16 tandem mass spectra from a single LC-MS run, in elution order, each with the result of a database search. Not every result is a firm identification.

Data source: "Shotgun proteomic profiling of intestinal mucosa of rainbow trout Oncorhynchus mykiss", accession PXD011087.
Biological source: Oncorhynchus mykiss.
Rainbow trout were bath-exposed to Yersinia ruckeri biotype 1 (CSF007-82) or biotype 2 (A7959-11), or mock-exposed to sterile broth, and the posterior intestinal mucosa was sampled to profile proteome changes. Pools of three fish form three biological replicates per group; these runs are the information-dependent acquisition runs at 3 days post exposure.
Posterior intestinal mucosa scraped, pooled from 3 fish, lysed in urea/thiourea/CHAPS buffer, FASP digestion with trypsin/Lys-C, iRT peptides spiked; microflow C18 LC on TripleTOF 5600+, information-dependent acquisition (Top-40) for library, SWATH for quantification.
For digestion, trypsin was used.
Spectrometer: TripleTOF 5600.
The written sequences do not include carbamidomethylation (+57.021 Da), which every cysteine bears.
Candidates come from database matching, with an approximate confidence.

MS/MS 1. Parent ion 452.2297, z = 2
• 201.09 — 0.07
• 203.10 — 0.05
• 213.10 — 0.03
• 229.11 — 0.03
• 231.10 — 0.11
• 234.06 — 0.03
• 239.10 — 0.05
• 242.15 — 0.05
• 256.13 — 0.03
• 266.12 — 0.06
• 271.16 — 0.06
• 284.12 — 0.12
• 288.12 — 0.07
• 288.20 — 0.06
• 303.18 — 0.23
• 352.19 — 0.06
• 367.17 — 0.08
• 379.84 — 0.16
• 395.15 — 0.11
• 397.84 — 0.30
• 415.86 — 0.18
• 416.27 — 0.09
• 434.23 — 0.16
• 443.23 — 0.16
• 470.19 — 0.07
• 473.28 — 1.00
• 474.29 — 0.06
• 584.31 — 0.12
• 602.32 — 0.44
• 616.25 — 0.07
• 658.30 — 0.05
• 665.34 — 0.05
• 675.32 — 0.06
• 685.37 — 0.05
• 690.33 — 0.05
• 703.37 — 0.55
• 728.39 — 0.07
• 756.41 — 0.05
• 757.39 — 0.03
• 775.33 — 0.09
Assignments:
  201.09 b2
  203.10 TE-CO internal
  231.10 TE internal
  242.15 IQ internal
  284.12 b3-H2O
  288.12 TEG internal
  303.18 y2
  352.19 y6^2+
  416.27 y3
  443.23 p-H2O^2+
  470.19 b5-H2O
  473.28 y4
  584.31 y5-H2O
  602.32 y5
  685.37 y6-H2O
  703.37 y6
  756.41 y7-H2O
  757.39 y7-NH3
Proposed sequence: EATEGIQR (0.99)

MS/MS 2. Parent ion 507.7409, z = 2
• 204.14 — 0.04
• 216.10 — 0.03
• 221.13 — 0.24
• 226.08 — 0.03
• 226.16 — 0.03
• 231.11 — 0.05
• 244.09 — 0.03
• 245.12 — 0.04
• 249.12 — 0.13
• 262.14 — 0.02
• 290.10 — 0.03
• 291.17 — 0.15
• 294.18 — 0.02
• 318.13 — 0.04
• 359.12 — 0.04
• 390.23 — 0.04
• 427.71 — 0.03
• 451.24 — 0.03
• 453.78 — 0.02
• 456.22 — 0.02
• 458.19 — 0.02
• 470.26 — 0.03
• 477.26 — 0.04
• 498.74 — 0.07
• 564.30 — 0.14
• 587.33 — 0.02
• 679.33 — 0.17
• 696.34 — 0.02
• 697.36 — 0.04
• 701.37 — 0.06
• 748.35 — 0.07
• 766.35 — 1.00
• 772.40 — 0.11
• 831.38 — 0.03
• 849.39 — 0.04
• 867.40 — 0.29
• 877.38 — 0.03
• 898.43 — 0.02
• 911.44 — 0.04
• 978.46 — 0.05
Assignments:
  204.14 y2
  221.13 a2
  231.11 b2-H2O
  249.12 b2
  290.10 SDS internal
  291.17 y3
  390.23 y4
  477.26 y5
  498.74 p-H2O^2+
  564.30 y6
  679.33 y7
  748.35 y8-H2O
  766.35 y8
  849.39 y9-H2O
  867.40 y9
Proposed sequence: FTSDSSVSGK (0.99)

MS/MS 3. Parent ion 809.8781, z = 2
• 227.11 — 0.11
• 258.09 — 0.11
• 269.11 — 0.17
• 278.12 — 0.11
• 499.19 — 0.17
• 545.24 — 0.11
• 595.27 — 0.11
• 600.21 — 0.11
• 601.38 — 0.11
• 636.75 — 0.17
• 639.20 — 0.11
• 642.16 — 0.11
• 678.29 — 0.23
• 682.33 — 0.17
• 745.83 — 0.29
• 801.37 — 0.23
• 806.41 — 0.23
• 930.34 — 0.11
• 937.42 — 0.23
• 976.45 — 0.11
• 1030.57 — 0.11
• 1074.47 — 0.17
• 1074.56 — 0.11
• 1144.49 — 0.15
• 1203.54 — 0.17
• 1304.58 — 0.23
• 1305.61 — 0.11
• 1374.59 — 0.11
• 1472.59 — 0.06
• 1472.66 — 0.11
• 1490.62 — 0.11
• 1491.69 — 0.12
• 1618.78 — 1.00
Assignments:
  678.29 b11-H2O^2+
  682.33 b5
  745.83 y12^2+
  801.37 p-NH3^2+
  937.42 y8
  1074.47 y9
  1144.49 b9
  1203.54 y10
  1304.58 y11
  1472.66 b12
Proposed sequence: KWTEHMSEDQTVK (0.99)

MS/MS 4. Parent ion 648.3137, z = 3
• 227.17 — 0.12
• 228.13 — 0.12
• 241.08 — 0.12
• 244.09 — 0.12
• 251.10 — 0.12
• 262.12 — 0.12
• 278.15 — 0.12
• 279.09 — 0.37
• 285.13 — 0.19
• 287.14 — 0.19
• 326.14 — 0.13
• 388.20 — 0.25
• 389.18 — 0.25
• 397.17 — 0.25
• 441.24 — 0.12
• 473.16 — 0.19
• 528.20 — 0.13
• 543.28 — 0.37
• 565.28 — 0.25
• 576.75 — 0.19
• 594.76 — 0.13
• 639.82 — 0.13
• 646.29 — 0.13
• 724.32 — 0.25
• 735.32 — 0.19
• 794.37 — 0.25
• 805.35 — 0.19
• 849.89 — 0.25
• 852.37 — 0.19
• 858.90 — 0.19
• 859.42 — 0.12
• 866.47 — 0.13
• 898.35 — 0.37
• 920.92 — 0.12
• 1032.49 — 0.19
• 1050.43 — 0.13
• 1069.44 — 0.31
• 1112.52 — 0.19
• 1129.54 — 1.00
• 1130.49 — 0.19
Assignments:
  228.13 b2
  278.15 y2
  389.18 y3-NH3
  543.28 y4
  565.28 y9^2+
  794.37 y13^2+
  805.35 y6
  849.89 y14-NH3^2+
  1032.49 y8
  1112.52 y9-NH3
  1129.54 y9
Proposed sequence: LNQNESKPVQMMHQMK (0.90)

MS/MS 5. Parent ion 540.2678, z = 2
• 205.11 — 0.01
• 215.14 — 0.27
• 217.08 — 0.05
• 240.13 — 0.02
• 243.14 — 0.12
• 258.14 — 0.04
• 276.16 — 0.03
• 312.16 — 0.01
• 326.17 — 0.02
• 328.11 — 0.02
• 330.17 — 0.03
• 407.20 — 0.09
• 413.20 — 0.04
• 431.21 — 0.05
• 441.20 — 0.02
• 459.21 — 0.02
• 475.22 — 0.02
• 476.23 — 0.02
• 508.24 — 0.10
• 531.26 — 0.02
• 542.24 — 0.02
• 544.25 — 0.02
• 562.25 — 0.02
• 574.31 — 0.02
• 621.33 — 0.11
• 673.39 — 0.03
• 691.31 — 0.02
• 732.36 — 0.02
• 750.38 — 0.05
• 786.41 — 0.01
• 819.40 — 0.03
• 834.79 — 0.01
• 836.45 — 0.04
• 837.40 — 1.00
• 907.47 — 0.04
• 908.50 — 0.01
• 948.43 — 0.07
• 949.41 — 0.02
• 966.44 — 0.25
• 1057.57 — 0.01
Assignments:
  215.14 a2
  217.08 ES internal
  243.14 b2
  258.14 y2-H2O
  276.16 y2
  330.17 b3
  407.20 y3
  431.21 a4
  441.20 b4-H2O
  459.21 b4
  475.22 ELTM internal
  508.24 y4
  531.26 p-H2O^2+
  621.33 y5
  732.36 y6-H2O
  750.38 y6
  819.40 y7-H2O
  837.40 y7
  948.43 y8-H2O
  949.41 y8-NH3
  966.44 y8
Proposed sequence: LESELTMEK (0.99)

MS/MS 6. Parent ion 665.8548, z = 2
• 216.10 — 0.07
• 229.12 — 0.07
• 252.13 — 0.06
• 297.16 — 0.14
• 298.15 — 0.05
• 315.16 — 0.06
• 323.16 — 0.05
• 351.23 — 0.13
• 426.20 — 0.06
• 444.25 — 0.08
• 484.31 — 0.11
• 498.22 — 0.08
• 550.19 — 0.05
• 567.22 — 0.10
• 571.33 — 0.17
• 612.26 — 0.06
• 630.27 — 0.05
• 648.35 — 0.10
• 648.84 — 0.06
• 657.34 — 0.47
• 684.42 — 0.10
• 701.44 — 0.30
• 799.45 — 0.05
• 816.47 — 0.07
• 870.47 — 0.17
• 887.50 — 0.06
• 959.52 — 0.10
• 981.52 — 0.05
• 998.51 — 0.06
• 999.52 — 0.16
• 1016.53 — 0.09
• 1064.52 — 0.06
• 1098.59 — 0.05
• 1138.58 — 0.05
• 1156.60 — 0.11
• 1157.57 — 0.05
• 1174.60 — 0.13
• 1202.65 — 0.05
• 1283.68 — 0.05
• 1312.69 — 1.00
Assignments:
  216.10 b2
  229.12 VE internal
  297.16 b3-H2O
  315.16 b3
  351.23 y6^2+
  426.20 b4-H2O
  444.25 y8^2+
  498.22 b5-NH3
  571.33 y5-NH3
  612.26 b6-H2O
  630.27 b6
  657.34 p-NH3^2+
  684.42 y6-NH3
  701.44 y6
  799.45 y7-NH3
  816.47 y7
  870.47 y8-NH3
  887.50 y8
  999.52 y9-NH3
  1098.59 y10-NH3
  1138.58 b11-H2O
  1156.60 b11
  1202.65 y11
Proposed sequence: QSVEADISGLRR (0.99)

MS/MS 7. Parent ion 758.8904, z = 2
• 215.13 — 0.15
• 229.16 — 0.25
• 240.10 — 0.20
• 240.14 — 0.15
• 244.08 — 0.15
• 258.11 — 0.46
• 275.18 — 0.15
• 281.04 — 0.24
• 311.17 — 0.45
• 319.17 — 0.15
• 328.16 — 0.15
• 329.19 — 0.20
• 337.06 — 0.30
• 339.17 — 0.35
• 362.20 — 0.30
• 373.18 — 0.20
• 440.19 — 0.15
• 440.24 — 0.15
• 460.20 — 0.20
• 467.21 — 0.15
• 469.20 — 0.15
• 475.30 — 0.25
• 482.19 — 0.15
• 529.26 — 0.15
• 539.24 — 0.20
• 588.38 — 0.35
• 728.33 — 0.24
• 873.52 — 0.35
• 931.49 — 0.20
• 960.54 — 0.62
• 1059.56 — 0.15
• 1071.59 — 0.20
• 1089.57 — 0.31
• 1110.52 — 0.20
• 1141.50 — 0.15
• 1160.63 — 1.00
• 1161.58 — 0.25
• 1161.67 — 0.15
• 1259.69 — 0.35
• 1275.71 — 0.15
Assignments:
  240.10 b3-H2O
  258.11 b3
  275.18 y3
  329.19 LSGA internal
  339.17 b4-H2O
  362.20 y4
  475.30 y5
  539.24 b6-H2O
  588.38 y6
  873.52 y9
  960.54 y10
  1071.59 y11-H2O
  1089.57 y11
  1160.63 y12
  1259.69 y13
Proposed sequence: EGAVAESGDIILSGAK (0.90)

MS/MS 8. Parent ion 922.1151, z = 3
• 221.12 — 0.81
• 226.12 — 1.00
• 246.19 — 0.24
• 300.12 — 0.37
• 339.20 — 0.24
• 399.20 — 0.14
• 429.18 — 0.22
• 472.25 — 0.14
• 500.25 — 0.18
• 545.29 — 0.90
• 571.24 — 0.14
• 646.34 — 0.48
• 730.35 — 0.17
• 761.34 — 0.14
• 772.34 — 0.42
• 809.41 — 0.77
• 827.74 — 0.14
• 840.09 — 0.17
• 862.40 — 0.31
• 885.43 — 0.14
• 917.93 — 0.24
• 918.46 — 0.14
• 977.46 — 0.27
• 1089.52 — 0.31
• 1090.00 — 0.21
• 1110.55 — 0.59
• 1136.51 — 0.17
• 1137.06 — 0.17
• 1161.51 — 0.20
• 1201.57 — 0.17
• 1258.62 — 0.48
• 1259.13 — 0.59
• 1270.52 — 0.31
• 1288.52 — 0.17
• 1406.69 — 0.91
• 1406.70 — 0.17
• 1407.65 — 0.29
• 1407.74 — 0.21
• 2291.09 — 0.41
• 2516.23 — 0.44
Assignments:
  221.12 a2
  226.12 PQ internal
  246.19 y2
  545.29 y5
  646.34 y6
  809.41 y7
  917.93 y16^2+
  1089.52 y19^2+
  1110.55 b19^2+
  1137.06 y20-H2O^2+
  1201.57 y21-NH3^2+
  1258.62 y22^2+
  1406.70 y12
  2291.09 y20
  2516.23 y22
Proposed sequence: TFPQLSQQGAYHPYTHVYTPSDVK (0.90)

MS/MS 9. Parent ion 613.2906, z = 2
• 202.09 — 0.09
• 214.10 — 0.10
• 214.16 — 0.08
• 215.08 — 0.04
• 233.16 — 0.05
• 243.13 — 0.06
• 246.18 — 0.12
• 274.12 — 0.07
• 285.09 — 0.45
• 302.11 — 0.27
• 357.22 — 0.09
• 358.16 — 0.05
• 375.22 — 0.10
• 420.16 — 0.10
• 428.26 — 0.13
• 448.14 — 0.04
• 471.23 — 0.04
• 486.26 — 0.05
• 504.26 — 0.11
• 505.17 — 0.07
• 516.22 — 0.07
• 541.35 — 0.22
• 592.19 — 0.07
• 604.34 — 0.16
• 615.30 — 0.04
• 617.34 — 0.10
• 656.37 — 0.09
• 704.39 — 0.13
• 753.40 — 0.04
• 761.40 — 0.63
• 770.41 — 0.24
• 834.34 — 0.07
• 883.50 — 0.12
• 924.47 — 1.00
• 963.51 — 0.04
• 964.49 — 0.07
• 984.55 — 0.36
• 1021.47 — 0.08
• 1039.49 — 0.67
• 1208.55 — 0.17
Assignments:
  246.18 y2
  274.12 a2
  302.11 b2
  357.22 y3-H2O
  358.16 EEV internal
  375.22 y3
  486.26 y4-H2O
  504.26 y4
  617.34 y5
  704.39 y6
  761.40 y7
  924.47 y8
  1021.47 y9-H2O
  1039.49 y9
Proposed sequence: WDYGSLEEVK (0.99)

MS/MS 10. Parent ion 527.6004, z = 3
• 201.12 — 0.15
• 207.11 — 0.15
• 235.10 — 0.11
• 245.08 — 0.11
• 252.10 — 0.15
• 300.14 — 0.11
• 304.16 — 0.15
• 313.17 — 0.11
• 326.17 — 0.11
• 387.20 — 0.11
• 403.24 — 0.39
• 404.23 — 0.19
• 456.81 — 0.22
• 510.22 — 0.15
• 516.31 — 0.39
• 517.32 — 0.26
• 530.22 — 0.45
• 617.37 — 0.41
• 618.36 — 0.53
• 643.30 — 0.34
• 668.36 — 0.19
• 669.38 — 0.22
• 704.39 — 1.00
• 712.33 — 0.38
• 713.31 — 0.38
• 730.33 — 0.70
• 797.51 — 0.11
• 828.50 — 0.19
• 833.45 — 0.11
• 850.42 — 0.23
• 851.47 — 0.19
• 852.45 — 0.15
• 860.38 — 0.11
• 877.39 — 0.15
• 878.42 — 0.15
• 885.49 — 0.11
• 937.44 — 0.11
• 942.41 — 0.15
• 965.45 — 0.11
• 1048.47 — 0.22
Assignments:
  201.12 LS internal
  304.16 y2
  387.20 a3
  403.24 y3
  516.31 y4
  530.22 b4
  617.37 y5
  643.30 b5
  704.39 y6
  712.33 b6-H2O
  713.31 b6-NH3
  730.33 b6
  833.45 y7-H2O
  851.47 y7
  860.38 b7-NH3
  877.39 b7
  1048.47 b9-NH3
Proposed sequence: EREDLSFSTLVER (0.99)

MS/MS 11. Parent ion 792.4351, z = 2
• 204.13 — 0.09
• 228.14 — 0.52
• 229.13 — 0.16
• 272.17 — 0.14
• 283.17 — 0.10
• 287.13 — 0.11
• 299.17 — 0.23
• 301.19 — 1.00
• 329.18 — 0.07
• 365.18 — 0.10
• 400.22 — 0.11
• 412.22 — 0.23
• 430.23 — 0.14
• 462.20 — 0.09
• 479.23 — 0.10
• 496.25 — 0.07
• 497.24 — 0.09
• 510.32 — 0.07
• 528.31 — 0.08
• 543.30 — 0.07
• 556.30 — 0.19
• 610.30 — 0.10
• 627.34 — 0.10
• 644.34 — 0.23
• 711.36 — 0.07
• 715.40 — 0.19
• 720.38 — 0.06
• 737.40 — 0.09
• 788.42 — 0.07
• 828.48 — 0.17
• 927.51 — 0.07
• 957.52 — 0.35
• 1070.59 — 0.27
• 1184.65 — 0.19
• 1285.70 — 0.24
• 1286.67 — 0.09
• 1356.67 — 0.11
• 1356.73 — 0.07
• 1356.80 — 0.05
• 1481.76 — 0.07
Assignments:
  204.13 y2
  228.14 b2
  299.17 b3
  301.19 y3
  400.22 b4
  412.22 y4-H2O
  430.23 y4
  496.25 b5-H2O
  497.24 b5-NH3
  627.34 b6
  715.40 y7
  828.48 y8
  957.52 y9
  1070.59 y10
  1184.65 y11
  1285.70 y12
  1356.73 y13
Proposed sequence: LNATNIELATIEPGK (0.99)

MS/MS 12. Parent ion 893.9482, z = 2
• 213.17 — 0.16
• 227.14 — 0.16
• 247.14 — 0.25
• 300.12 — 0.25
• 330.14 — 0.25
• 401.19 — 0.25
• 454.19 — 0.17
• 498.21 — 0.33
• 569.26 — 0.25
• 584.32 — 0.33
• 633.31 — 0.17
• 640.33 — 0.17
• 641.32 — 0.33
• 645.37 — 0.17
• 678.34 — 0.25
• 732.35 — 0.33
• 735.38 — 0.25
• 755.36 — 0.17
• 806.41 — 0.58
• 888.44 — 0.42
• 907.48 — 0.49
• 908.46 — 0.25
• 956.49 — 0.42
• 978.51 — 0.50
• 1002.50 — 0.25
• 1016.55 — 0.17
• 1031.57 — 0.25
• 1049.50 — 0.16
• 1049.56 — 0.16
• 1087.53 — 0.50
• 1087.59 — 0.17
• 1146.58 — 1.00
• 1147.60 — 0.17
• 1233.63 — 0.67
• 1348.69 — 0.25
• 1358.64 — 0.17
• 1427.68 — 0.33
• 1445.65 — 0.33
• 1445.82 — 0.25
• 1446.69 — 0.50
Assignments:
  330.14 y3-NH3
  641.32 b6
  735.38 y7
  806.41 y8
  907.48 y9
  978.51 y10
  1049.56 y11
  1146.58 y12
  1233.63 y13
  1427.68 y15-H2O
Proposed sequence: LVEPDSPAATAGLFAGDR (0.90)

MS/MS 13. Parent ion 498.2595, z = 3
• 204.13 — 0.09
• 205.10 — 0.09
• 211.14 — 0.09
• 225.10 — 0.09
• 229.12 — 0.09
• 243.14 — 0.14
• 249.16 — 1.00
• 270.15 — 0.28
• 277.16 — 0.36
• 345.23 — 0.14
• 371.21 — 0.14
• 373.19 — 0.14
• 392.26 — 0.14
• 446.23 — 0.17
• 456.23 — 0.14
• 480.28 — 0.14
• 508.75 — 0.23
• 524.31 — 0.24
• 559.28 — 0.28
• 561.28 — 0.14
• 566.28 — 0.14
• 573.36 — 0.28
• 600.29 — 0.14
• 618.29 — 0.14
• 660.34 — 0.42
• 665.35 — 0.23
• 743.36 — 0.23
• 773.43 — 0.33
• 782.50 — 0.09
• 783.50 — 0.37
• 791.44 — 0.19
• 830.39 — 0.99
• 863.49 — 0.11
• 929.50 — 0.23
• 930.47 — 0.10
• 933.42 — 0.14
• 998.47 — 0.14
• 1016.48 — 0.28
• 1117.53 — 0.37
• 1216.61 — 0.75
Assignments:
  225.10 SH internal
  249.16 a2
  277.16 b2
  371.21 y3
  373.19 VSW internal
  456.23 y7-H2O^2+
  508.75 y8^2+
  559.28 y9^2+
  600.29 y10-NH3^2+
  665.35 y11^2+
  743.36 y5
  830.39 y6
  998.47 y8-H2O
  1016.48 y8
  1117.53 y9
  1216.61 y10
Proposed sequence: YLVTSVSWWSHK (0.99)

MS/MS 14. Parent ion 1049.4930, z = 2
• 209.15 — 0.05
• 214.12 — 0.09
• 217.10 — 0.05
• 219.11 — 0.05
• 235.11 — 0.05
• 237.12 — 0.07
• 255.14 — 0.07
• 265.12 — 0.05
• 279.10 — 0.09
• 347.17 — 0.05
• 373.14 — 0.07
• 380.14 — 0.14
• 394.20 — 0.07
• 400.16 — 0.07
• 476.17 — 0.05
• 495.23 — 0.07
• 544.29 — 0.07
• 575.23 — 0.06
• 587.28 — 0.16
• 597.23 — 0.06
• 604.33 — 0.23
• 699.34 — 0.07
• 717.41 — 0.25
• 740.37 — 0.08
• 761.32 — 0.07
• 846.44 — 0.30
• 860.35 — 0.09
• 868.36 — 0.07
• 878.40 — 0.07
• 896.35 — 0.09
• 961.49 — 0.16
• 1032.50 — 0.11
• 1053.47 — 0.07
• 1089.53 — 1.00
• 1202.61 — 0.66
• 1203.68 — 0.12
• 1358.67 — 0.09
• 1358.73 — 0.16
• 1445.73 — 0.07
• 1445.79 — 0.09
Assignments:
  237.12 a2
  279.10 YD internal
  373.14 GADE internal
  587.28 y5-NH3
  604.33 y5
  717.41 y6
  846.44 y7
  896.35 b9
  961.49 y8
  1032.50 y9
  1089.53 y10
  1202.61 y11
  1358.73 y13
  1445.73 y14
Proposed sequence: TYDTDGSGVIGADELPNAFR (0.90)

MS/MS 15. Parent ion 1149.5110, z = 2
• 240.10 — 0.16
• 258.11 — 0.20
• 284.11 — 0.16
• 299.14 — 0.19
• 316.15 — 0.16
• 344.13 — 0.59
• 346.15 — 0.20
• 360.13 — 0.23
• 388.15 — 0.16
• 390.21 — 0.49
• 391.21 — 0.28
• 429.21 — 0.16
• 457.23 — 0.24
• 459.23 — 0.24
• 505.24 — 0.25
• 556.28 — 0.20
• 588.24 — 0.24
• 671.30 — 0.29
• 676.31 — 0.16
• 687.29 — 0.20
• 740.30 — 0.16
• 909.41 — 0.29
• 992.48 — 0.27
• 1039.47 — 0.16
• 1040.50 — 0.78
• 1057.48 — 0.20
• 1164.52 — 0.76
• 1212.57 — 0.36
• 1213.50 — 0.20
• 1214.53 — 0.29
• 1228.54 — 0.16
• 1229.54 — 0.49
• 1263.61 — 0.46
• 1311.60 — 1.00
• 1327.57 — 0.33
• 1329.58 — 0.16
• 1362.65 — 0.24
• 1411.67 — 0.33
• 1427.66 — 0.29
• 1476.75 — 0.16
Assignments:
  390.21 y3
  505.24 y4
  1040.50 y9
  1311.60 y12
Proposed sequence: WNDPDM[Oxidation]LVVGDFGLSMDQSR (0.60); something else (0.40)

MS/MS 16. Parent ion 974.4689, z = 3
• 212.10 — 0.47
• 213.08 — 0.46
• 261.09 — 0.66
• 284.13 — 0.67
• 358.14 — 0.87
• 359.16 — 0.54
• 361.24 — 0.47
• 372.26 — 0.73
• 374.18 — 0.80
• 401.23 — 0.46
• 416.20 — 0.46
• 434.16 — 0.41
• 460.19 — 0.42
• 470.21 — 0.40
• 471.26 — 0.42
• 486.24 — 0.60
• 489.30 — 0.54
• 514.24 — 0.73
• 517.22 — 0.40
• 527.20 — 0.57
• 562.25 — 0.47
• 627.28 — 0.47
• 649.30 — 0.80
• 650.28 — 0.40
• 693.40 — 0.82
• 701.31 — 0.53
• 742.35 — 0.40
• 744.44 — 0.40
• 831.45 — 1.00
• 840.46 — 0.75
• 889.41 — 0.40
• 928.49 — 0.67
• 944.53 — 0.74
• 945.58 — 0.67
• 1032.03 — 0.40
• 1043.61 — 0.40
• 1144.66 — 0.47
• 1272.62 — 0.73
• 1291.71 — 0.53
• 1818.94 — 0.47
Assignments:
  261.09 b2
  361.24 y3
  374.18 b3
  489.30 y4
  627.28 b6-NH3
  693.40 y6
  840.46 y7
  1272.62 y11
Proposed sequence: MELVNGFDPLPVSSYDETSFGFQTIK (0.90)